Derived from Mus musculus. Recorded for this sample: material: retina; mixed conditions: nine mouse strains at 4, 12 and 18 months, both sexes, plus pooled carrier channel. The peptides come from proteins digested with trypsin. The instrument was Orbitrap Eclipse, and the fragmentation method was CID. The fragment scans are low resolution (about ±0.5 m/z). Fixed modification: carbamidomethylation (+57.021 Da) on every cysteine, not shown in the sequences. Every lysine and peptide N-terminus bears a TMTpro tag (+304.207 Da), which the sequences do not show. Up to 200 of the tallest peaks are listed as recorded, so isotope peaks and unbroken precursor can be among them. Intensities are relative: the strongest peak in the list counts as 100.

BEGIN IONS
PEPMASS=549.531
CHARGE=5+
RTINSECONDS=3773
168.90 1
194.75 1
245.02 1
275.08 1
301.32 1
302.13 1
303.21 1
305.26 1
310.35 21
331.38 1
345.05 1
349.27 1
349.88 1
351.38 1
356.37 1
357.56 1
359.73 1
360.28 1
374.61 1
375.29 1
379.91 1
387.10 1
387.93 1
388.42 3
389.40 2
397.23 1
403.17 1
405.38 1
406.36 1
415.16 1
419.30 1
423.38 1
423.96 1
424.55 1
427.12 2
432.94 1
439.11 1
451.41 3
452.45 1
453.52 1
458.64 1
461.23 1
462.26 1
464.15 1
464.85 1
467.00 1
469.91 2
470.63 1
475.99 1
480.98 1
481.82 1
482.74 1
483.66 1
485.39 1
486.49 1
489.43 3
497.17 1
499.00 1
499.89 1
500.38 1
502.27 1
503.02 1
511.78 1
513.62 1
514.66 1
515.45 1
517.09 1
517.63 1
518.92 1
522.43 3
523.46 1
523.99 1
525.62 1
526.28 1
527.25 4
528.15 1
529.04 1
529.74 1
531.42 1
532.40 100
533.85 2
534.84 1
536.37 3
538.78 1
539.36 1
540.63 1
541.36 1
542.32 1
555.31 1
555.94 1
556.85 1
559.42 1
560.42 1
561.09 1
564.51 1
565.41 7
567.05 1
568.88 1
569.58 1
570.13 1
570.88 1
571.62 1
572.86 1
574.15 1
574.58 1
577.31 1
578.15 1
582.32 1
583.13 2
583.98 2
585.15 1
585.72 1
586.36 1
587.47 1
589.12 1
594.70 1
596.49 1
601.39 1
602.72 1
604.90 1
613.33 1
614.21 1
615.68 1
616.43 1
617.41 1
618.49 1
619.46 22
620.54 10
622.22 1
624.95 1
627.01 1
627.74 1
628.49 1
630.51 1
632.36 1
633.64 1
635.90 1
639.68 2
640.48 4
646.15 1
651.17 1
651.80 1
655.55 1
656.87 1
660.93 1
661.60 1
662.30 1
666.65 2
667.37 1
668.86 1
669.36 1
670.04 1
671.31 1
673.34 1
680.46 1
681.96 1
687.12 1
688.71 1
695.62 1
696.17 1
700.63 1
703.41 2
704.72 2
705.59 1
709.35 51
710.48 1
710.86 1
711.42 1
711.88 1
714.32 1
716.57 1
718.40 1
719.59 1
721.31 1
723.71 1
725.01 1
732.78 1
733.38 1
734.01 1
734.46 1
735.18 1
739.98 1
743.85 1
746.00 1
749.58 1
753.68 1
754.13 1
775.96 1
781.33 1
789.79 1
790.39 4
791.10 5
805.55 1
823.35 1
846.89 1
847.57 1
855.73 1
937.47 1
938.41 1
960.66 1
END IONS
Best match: ARPEPNPVIEGDLKPAK (confident, 99%)
Monoisotopic mass: 2742.6214 Da
Share of listed intensity explained: 69%
Backbone bonds with an ion: 7 of 16
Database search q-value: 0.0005
Source protein: NADH dehydrogenase [ubiquinone] 1 alpha subcomplex subunit 8 (Ndufa8, Q9DCJ5)
Species: Mus musculus
Stretches of unproven order: A1-R2, P3-V8, E10-D12, L13-K14
Labelled peaks: 310.35: y3++; 451.41: y1; 489.43: y8+++; 522.43: y2; 523.46: y2 13C; 527.25: y9+++; 532.40: b2; 583.13: y5++; 619.46: y3; 620.54: y3 13C; 709.35: b14+++